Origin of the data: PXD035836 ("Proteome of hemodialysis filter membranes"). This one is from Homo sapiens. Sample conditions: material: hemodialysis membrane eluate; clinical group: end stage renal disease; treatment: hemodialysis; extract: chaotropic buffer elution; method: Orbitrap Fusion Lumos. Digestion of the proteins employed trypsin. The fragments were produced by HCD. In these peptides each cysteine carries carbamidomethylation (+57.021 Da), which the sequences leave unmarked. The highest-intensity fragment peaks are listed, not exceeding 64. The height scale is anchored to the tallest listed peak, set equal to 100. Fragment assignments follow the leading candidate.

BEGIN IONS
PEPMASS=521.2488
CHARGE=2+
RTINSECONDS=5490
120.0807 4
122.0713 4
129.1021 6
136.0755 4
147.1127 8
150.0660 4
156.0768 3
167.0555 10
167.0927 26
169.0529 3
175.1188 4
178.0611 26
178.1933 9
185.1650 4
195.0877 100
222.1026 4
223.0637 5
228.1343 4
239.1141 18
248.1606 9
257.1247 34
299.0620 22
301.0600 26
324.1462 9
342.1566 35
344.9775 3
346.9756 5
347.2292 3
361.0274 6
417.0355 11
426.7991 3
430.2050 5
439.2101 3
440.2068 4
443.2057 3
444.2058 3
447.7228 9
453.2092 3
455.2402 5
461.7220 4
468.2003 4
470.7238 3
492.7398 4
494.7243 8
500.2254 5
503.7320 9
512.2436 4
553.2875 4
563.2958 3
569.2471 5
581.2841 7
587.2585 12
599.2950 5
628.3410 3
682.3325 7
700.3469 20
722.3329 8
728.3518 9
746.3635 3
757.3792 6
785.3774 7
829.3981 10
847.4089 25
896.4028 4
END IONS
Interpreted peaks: immonium F = 120.0807, a2 = 167.0927, b2 = 195.0877, y2-H2O = 239.1141, y2 = 257.1247, b3-H2O = 324.1462, b3 = 342.1566, y3 = 443.2057, b4 = 455.2402, b8++ = 461.7220, int(SGWH) = 468.2003, y8++ = 492.7398, y4 = 500.2254, parent-H2O++ = 512.2436, y5-H2O = 569.2471, b6-H2O = 581.2841, y5 = 587.2585, b6 = 599.2950, y6-H2O = 682.3325, y6 = 700.3469, a7 = 757.3792, b7 = 785.3774, y7-H2O = 829.3981, y7 = 847.4089
Match: GHFLSGWHT
Posterior probability: 99%
Modified residues: none
Formula: C49H64N14O12
Matched intensity: 58%
Bonds covered: 8 of 8
Neutral mass: 1040.483 Da
Stretches of unproven order: none